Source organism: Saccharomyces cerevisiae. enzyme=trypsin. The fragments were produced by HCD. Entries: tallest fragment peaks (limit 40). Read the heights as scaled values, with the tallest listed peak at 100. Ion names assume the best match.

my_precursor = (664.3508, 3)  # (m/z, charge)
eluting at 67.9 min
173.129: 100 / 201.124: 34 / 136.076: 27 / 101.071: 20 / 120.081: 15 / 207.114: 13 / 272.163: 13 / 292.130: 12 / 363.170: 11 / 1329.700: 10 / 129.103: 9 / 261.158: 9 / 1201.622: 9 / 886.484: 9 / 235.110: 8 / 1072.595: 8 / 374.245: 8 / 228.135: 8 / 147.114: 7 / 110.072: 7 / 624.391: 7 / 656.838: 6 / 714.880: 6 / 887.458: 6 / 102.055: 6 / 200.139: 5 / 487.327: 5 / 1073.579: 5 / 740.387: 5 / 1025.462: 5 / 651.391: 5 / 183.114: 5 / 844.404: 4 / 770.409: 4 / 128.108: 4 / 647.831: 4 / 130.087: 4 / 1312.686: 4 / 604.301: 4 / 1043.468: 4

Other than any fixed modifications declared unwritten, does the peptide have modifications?
No, nothing to report.

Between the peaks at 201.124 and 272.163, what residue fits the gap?
Difference 71.039, in line with alanine (A) (residue mass 71.037).

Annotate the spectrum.
imm(Q) (101.071), imm(E) (102.055), imm(H) (110.072), imm(F) (120.081), y1-H2O (129.103), y1-NH3 (130.087), imm(Y) (136.076), y1 (147.114), a2 (173.129), b2-H2O (183.114), internal QV-CO (200.139), b2 (201.124), internal AY-CO (207.114), internal QV (228.135), internal AY (235.110), y2 (261.158), b3 (272.163), internal YQ (292.130), internal AYQ (363.170), y3 (374.245), y4 (487.327), y5 (624.391), y11-NH3(2+) (656.838), y12(2+) (714.880), y13-NH3(2+) (770.409), y7 (886.484), y15-NH3(2+) (887.458), y9 (1072.595), y10 (1201.622), y11-NH3 (1312.686), y11 (1329.700)

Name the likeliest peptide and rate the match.
SIAYQVQESVFDHIINK
Probability correct: 0.99

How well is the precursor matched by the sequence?
The deviation from the calculated m/z of 664.3459 is +7.3 ppm.

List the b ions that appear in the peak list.
b2 and b3.

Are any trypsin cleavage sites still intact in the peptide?
None present.